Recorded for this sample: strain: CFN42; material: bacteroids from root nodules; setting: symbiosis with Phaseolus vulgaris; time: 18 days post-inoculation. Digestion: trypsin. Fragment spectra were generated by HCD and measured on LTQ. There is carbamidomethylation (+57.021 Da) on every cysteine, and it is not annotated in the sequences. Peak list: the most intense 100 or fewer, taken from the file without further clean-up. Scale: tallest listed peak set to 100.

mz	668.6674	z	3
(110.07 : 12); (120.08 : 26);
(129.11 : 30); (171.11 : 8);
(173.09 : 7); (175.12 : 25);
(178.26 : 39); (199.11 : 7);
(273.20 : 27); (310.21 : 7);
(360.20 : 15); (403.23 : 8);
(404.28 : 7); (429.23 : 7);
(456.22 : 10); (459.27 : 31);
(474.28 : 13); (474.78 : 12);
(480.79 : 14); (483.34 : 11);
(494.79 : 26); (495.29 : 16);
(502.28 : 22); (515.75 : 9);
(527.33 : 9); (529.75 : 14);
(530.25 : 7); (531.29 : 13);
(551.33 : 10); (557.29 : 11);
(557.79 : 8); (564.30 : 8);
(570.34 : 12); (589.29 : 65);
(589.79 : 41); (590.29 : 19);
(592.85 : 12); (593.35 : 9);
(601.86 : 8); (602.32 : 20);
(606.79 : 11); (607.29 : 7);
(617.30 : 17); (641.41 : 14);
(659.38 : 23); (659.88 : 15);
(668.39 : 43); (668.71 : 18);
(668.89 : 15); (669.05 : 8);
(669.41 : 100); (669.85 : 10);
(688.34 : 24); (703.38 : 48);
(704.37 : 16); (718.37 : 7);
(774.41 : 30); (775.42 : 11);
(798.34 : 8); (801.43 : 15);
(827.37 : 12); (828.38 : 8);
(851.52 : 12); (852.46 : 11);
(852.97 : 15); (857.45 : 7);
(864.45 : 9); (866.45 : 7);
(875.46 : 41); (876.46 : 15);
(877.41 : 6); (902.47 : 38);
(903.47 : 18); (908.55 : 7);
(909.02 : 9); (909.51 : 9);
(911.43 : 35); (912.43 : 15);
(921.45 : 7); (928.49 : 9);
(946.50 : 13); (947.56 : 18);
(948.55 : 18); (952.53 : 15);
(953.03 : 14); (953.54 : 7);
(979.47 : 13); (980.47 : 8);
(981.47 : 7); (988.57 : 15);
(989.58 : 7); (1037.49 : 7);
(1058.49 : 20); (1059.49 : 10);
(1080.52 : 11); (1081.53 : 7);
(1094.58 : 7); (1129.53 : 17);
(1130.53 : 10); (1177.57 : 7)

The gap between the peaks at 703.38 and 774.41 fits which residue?
gap=71.03; residue=alanine (A); residue mass=71.04

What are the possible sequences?
#1 IGNRPDEEFATATAQVER - 0.99

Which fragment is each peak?
| m/z | ion |
|---|---|
| 703.38 | y6+ |
| 875.46 | y8+ |
| 911.43 | b8+ |
| 774.41 | y7+ |
| 120.08 | immonium F |
| 175.12 | y1+ |
| 1058.49 | b9+ |
| 602.32 | y5+ |
| 1129.53 | b10+ |
| 912.43 | b8+ iso1 |
| 876.46 | y8+ iso1 |
| 529.75 | b9++ |
| 531.29 | y4+ |
| 946.50 | y9+ |
| 775.42 | y7+ iso1 |
| 606.79 | b11-H2O++ |
| 456.22 | b8++ |
| 1130.53 | b10+ iso1 |
| 1059.49 | b9+ iso1 |
| 928.49 | y9-H2O+ |
| 403.23 | y3+ |
| 171.11 | b2+ |
| 857.45 | y8-H2O+ |
| 530.25 | b9++ iso1 |
| 429.23 | y8-H2O++ |
| 607.29 | b11-H2O++ iso1 |

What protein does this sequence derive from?
2-oxo-4-hydroxy-4-carboxy-5-ureidoimidazoline decarboxylase (RHE_CH03141, Q2K5H9), residues 135 to 152.